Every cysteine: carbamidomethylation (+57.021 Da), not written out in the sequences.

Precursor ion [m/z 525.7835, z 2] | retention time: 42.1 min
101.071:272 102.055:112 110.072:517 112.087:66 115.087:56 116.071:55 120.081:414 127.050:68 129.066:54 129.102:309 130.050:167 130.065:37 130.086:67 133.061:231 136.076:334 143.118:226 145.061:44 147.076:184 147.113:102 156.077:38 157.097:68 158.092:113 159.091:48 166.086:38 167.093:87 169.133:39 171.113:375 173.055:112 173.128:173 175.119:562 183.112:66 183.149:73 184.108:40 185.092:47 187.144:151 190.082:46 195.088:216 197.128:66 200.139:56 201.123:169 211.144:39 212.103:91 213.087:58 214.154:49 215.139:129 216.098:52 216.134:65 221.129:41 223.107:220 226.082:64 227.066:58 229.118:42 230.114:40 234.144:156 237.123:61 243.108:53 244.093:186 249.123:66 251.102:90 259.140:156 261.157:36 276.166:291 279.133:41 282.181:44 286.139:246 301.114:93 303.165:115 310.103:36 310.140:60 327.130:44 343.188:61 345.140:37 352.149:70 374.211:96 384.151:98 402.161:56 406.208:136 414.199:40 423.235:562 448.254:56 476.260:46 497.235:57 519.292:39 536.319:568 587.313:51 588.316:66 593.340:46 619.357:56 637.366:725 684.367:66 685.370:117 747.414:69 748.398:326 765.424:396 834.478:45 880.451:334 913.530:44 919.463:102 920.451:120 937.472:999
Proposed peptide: LGDQTLFTR, 0.99
Error: +1.8 ppm | Protein match: Glucose-6-phosphate 1-dehydrogenase (zwf, P29686) | Residues: 449-457 | Taxon: Synechococcus elongatus | Observed mass: 1049.552 Da | Order taken from the database: none
Peaks accounted for: Imm-Q at 101.071 | Imm-R-NH3 at 112.087 | Imm-F at 120.081 | a2 at 143.118 | GD-CO internal at 145.061 | y1-NH3 at 158.092 | b2 at 171.113 | GD internal at 173.055 | y1 at 175.119 | TL-CO internal at 187.144 | TL-H2O internal at 197.128 | QT-H2O internal at 212.103 | TL internal at 215.139 | DQ-CO internal at 216.098 | FT-CO internal at 221.129 | QT internal at 230.114 | DQ internal at 244.093 | FT internal at 249.123 | y2-NH3 at 259.140 | LF internal at 261.157 | y2 at 276.166 | b3 at 286.139 | GDQ internal at 301.114 | DQT-H2O internal at 327.130 | DQT internal at 345.140 | y6-H2O(2+) at 374.211 | GDQT internal at 402.161 | y3-NH3 at 406.208 | b4 at 414.199 | y3 at 423.235 | b5-H2O at 497.235 | y4-NH3 at 519.292 | y4 at 536.319 | y5-H2O at 619.357 | y5 at 637.366 | y6-H2O at 747.414 | y6-NH3 at 748.398 | y6 at 765.424 | y7 at 880.451 | y8-H2O at 919.463 | y8-NH3 at 920.451 | y8 at 937.472

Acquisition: The analysed material came from Synechococcus elongatus PCC 7942 = FACHB-805. Sample details: strain: PCC 7942; material: isolated thylakoid membranes; genotype: wild type; medium: BG11; treatment: growth light (40 µmol photons m-2 s-1); time: 14 days. Enzyme: trypsin. The measurements were made on Q Exactive.